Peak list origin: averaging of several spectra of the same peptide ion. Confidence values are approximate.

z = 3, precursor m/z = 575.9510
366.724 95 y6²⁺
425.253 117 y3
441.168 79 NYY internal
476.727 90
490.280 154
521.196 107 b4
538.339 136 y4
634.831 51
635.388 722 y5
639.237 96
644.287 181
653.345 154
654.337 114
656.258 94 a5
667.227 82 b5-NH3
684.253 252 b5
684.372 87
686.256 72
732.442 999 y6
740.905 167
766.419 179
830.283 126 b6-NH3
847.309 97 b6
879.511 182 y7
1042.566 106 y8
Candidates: {"NYENYYFPPLLHR": "almost certain"}
Molecular formula: C83H112N20O21
Monoisotopic mass: 1724.8311 Da
Order taken from the database: N1-N4, L11-R13

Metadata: In terms of species, the sample is from Zea mays. Fragmentation technique: CID.